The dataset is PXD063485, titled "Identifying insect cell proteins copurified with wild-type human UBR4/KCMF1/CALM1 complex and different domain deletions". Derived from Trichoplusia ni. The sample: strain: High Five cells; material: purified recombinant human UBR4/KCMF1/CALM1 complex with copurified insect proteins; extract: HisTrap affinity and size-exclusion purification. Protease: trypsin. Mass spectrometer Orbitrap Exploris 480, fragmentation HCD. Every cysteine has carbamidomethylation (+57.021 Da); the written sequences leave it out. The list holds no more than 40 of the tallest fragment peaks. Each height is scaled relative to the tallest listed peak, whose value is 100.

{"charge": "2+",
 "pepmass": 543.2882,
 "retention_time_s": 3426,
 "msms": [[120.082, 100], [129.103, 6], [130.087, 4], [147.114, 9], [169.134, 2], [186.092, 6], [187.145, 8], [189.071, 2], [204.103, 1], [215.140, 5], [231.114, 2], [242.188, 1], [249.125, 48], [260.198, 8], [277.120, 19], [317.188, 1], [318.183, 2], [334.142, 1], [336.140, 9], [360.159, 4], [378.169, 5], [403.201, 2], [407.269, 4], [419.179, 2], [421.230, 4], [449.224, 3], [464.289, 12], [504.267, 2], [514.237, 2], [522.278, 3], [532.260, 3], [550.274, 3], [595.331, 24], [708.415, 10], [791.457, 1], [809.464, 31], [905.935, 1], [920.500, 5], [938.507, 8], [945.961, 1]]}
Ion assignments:
- 120.082: F immonium
- 129.103: y1-H2O
- 130.087: y1-NH3
- 147.114: y1
- 187.145: TI-CO internal
- 189.071: MG internal
- 215.140: TI internal
- 242.188: y2-H2O
- 249.125: a2
- 260.198: y2
- 277.120: b2
- 318.183: GFL internal
- 336.140: MGF internal
- 360.159: b3-H2O
- 378.169: b3
- 403.201: TIMG internal
- 407.269: y3
- 449.224: IMGF internal
- 464.289: y4
- 595.331: y5
- 708.415: y6
- 791.457: y7-H2O
- 809.464: y7
- 920.500: y8-H2O
- 938.507: y8
Candidate: FETIMGFLK - 0.99
PTMs: none | Molecular formula: C52H80N10O13S | Matched intensity: 91% | Protein's organism: Trichoplusia ni | Precursor neutral mass: 1084.562 Da